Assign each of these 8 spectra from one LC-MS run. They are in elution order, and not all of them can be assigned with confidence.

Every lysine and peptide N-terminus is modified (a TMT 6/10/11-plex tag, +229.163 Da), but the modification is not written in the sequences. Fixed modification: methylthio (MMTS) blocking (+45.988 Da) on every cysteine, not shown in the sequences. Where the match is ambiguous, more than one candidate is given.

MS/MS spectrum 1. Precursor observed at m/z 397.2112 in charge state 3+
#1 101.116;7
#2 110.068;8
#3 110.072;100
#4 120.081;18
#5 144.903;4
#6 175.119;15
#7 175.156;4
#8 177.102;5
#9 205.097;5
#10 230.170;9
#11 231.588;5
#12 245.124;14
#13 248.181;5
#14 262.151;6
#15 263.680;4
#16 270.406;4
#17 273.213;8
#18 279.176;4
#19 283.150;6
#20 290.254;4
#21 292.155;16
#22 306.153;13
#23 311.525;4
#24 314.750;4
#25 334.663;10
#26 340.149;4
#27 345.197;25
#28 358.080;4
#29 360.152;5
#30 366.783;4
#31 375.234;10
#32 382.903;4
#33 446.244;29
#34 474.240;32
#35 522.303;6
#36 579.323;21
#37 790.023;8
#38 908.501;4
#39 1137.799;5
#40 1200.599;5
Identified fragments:
- Imm-H, 110.072
- Imm-F, 120.081
- y1, 175.119
- int GF-CO, 177.102
- int GF, 205.097
- cleaved tag, 230.170
- y2-NH3, 245.124
- y2, 262.151
- b3²⁺, 306.153
- b4²⁺, 334.663
- b1, 345.197
- y3, 375.234
- a2, 446.244
- b2, 474.240
- y4, 522.303
- y5, 579.323
Top candidate: DEHGFISR [99%]

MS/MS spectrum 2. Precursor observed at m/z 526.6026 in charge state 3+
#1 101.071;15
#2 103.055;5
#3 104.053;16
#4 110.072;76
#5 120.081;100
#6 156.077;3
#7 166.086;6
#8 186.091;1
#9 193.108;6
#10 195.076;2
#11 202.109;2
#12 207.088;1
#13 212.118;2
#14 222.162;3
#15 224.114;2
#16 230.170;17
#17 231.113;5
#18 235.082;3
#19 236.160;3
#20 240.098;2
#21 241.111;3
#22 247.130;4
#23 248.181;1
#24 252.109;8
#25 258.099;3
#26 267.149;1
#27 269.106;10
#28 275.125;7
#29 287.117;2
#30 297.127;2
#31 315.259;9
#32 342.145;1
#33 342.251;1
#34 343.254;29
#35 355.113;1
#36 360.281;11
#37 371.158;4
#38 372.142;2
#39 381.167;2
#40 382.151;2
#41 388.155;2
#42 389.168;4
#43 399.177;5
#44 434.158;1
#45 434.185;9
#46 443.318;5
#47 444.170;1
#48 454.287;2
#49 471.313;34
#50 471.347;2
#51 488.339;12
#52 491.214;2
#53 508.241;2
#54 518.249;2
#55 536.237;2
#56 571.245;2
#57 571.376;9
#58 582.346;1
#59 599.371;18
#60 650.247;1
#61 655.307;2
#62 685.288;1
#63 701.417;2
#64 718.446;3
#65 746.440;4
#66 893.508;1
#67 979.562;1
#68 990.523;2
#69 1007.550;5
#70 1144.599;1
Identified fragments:
- Imm-Q, 101.071
- Imm-M, 104.053
- Imm-H, 110.072
- Imm-F, 120.081
- y1, 166.086
- int NH-CO, 224.114
- cleaved tag, 230.170
- int HM-CO, 241.111
- int HH-CO, 247.130
- int NH, 252.109
- int HM, 269.106
- int HH, 275.125
- y2, 297.127
- a1, 315.259
- b1, 343.254
- int NHH, 389.168
- int FNH, 399.177
- y3, 434.185
- a2, 443.318
- b2-NH3, 454.287
- b2, 471.313
- int FNHH, 536.237
- y4, 571.245
- a3, 571.376
- b3-NH3, 582.346
- b3, 599.371
- y5, 685.288
- a4, 718.446
- b4, 746.440
- b5, 893.508
- a6, 979.562
- b6-NH3, 990.523
- b6, 1007.550
- b7, 1144.599
Top candidate: LQQFFNHHMF [99%]

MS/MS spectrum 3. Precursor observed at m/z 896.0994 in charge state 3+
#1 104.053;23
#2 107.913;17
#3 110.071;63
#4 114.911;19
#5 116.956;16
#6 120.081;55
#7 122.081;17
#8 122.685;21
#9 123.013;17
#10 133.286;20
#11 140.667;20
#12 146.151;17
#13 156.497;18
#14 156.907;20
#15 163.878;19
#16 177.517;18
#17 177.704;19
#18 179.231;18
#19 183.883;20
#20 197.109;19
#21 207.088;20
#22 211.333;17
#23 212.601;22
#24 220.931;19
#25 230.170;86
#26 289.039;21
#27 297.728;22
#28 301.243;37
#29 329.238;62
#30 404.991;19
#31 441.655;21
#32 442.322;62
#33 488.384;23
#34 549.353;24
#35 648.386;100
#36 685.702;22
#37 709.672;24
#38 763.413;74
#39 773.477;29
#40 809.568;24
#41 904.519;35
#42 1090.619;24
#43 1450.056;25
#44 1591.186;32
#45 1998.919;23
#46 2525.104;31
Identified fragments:
- Imm-M, 104.053
- Imm-H, 110.071
- Imm-F, 120.081
- cleaved tag, 230.170
- a1, 301.243
- b1, 329.238
- b2, 442.322
- y5, 648.386
- y6, 763.413
- b5, 773.477
- b6, 904.519
Top candidate: VIPSFMCQAGDFTNHN[Deamidated]GTGGK [65%]

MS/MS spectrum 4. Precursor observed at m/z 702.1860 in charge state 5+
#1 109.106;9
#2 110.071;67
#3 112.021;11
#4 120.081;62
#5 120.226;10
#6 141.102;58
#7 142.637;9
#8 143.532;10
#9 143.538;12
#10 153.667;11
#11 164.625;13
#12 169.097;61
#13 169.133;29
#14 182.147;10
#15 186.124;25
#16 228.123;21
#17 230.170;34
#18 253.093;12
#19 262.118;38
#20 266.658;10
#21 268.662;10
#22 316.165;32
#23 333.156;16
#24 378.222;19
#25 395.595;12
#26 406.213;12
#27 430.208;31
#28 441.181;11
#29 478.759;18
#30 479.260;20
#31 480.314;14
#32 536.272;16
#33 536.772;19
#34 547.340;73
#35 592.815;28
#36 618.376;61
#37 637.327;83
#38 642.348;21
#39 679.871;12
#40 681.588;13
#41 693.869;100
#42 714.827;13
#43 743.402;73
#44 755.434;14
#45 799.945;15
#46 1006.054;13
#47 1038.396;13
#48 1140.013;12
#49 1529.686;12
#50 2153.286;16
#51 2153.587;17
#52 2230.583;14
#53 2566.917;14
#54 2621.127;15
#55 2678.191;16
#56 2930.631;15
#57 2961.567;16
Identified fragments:
- Imm-H, 110.071
- Imm-F, 120.081
- int PA-CO, 141.102
- int PA, 169.097
- cleaved tag, 230.170
- int HD, 253.093
- int FN, 262.118
- int PAF, 316.165
- int AFN, 333.156
- y5²⁺, 378.222
- int PAFN, 430.208
- y8²⁺, 478.759
- y8²⁺ isotope, 479.260
- b2, 480.314
- y9²⁺, 536.272
- y9²⁺ isotope, 536.772
- y3, 547.340
- y10²⁺, 592.815
- y4, 618.376
- b10²⁺, 637.327
- y11²⁺, 642.348
- b11²⁺, 693.869
- b12²⁺, 743.402
- y5, 755.434
- b13²⁺, 799.945
Top candidate: HIADLAGNHDLVLPVPAFNVIN[Deamidated]GGSHAGNK [85%]

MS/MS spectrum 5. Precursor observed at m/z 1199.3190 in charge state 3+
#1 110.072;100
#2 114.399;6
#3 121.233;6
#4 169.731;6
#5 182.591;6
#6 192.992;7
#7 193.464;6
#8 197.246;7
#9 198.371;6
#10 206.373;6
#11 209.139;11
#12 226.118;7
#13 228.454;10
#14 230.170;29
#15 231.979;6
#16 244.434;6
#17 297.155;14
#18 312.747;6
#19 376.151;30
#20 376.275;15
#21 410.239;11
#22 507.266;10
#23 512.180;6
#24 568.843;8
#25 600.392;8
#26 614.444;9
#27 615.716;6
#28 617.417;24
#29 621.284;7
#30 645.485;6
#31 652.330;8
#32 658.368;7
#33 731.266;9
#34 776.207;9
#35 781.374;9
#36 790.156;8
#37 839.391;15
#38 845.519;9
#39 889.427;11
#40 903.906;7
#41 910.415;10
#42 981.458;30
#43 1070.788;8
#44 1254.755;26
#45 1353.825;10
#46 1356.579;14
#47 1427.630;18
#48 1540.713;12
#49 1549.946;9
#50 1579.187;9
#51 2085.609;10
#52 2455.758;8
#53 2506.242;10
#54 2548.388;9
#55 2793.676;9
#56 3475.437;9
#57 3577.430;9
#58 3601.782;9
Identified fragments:
- Imm-H, 110.072
- int PQ, 226.118
- cleaved tag, 230.170
- int PQA, 297.155
- int PYD, 376.151
- y1, 376.275
- int PQAL, 410.239
- y3-NH3, 600.392
- y3, 617.417
- b4, 652.330
- b5, 781.374
- b13²⁺, 839.391
- y5, 845.519
- b6, 910.415
- b7, 981.458
- y9, 1254.755
- y10, 1353.825
- b11, 1427.630
- b12, 1540.713
- y12, 1549.946
Top candidate: MGYAEEAPYDAIHVGAAAPVVPQALIDQLK [90%]

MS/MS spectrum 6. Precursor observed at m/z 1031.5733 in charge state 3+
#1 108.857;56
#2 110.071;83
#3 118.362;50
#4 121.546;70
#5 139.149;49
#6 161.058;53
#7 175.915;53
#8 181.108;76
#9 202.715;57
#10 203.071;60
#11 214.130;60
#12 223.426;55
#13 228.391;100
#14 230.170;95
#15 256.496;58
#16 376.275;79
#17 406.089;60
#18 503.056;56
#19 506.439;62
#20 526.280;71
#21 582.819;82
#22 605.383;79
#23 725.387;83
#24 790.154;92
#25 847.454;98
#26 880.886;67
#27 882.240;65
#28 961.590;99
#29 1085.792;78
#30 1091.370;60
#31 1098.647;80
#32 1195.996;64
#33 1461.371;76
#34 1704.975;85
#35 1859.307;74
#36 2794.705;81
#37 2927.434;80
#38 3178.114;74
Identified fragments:
- Imm-H, 110.071
- cleaved tag, 230.170
- y1, 376.275
- b7²⁺, 526.280
- b8²⁺, 582.819
- y3, 605.383
- b11²⁺, 725.387
- b5, 847.454
- y7, 961.590
- y8, 1098.647
Top candidate: VIH[Oxidation]DHFGIVEGLMTTVHAITATQK [20%]; alternatively VIHDH[Oxidation]FGIVEGLMTTVHAITATQK [20%]
Same sequence; the site is what is uncertain.

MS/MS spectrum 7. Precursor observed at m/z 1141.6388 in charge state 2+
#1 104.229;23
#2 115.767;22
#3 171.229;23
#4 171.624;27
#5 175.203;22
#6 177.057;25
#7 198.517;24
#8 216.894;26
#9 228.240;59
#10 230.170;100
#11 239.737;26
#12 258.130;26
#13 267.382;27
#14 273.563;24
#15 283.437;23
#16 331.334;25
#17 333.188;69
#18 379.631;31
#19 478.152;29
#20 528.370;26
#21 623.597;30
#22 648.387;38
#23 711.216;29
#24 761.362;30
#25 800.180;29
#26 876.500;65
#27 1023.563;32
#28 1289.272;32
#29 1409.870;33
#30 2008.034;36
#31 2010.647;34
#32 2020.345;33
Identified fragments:
- cleaved tag, 230.170
- y3, 333.188
- b4, 648.387
- b6, 876.500
- b7, 1023.563
Top candidate: FTLGLDFPNLPYLIDGTR picked at isotope +1 [60%]

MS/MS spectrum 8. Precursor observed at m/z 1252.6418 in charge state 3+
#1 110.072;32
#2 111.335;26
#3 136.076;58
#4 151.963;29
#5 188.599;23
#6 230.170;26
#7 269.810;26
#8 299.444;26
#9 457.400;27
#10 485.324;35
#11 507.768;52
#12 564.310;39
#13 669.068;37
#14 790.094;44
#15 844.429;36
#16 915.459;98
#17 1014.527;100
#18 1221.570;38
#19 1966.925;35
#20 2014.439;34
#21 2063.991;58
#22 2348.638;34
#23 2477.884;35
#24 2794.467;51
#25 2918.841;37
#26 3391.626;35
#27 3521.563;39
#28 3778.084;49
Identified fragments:
- Imm-H, 110.072
- Imm-Y, 136.076
- cleaved tag, 230.170
- b6, 844.429
- b7, 915.459
- b8, 1014.527
- y17, 1966.925
- y18, 2063.991
Top candidate: AEDVAEAVIYVLSTPPHVQIGDIQMRPTEQMS picked at isotope +2 [55%]

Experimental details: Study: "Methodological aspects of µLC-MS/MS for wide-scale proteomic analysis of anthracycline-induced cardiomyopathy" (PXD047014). This sample is of Oryctolagus cuniculus origin. Conditions of this sample: strain: New Zealand White; material: left ventricular myocardium; tmt channels: daunorubicin-treated and saline control, 3 animals each. Digestion protease: trypsin. The measurements used Q Exactive as the mass spectrometer and HCD for fragmentation.